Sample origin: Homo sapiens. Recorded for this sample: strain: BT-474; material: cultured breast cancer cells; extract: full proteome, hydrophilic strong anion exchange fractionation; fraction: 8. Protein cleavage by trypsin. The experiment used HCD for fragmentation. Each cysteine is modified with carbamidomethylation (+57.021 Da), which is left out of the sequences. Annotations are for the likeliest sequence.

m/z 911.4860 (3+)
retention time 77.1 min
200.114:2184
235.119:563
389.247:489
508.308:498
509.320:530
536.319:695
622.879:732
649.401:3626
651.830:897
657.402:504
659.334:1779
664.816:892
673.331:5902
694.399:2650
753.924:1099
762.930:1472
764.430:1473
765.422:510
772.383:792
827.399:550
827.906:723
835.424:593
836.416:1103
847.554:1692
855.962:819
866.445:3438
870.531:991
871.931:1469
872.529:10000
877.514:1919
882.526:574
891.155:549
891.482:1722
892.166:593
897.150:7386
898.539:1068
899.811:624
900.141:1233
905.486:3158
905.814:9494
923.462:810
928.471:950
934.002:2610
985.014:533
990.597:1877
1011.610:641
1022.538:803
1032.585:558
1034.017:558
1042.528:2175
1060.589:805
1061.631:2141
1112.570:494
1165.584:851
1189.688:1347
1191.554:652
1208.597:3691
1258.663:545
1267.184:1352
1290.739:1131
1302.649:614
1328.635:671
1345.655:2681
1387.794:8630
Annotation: y3 at 389.247, y4 at 536.319, y5 at 649.401, y6 at 764.430, y7 at 877.514, y8 at 990.597, y9 at 1061.631, y10 at 1189.688, y11 at 1290.739, y12 at 1387.794, y13(2+) at 762.930, y15(2+) at 855.962, y16(2+) at 905.486, y17(2+) at 934.002, y21(2+) at 1112.570, y24(2+) at 1267.184, b1 at 200.114, b4 at 509.320, b6 at 694.399, b8 at 866.445, b9 at 923.462, b10 at 1022.538, b12 at 1208.597, b13 at 1345.655, b13(2+) at 673.331, b15(2+) at 772.383, b16(2+) at 836.416, b17(2+) at 871.931, b18(2+) at 928.471, b19(2+) at 985.014, b20(2+) at 1042.528, y13-H2O(2+) at 753.924, y24-NH3(2+) at 1258.663, b13-NH3 at 1328.635, b13-NH3(2+) at 664.816, b16-H2O(2+) at 827.399, b16-NH3(2+) at 827.906, b20-NH3(2+) at 1034.017, p-NH3(3+) at 905.814, internal HP at 235.119
Candidate sequences: {"(carb)-RPVINAGDGVGEHPTQALLDIFTIR": "99%"}
Mods: carbamylation on the N-terminus; Elemental formula: C120H194N36O37; Monoisotopic mass: 2731.4406 Da; Bonds covered: 17 of 24; Source protein: Multifunctional protein CAD (CAD, P27708); Position in protein: 2040-2064; Organism: Homo sapiens; Residues whose order the peaks leave open: P2-I4, N5-A6, G7-D8, G11-E12, T23-R25